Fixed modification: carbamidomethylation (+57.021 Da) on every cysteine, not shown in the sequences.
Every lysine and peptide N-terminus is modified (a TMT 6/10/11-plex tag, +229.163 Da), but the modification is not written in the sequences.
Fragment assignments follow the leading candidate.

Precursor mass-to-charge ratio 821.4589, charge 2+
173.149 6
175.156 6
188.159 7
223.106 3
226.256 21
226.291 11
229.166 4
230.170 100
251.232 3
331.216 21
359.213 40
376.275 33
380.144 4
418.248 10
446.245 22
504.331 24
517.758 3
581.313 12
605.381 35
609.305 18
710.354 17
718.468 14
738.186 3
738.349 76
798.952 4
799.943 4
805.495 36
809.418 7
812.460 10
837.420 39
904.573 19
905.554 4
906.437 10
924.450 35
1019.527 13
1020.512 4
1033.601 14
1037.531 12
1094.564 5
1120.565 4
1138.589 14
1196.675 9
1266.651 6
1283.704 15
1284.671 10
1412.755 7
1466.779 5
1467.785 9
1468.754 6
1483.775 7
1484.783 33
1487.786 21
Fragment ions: y1 +K at 376.28, y2 +Q at 504.33, y3 +T at 605.38, y4 +L at 718.47, y5 +S at 805.50, y6 +V at 904.57, y7 +E at 1033.60, y8 +Y at 1196.68, y9 +S at 1283.70, b1 +E at 359.21, b2 +S at 446.25, b3 +Y at 609.31, b4 +E at 738.35, b5 +V at 837.42, b6 +S at 924.45, b7 +L at 1037.53, b8 +T at 1138.59, b9 +Q at 1266.65, b6-H2O at 906.44, b7-H2O at 1019.53, b8-H2O at 1120.57, a1 at 331.22, a2 at 418.25, a3 at 581.31, a4 at 710.35, a5 at 809.42, precursor-H2O++ at 812.46, int SYE at 380.14, whole tag at 230.17
Possible identities:
#1 ESYEVSLTQK [99%]
Modified residues: only the fixed ones
Theoretical neutral mass: 1640.9027 Da
Precursor mass error: +0.3 ppm
Matched intensity: 78%
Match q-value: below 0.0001
Neutral mass: 1640.903 Da

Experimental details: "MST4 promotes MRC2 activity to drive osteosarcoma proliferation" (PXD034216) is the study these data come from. In terms of species, the sample is from Homo sapiens. Recorded for this sample: strain: SaOS-2; material: osteosarcoma cells; tmt mix: MST4 overexpression and empty vector control, three replicates each. Enzymatic digestion was performed using trypsin. Measured on Orbitrap Fusion (HCD).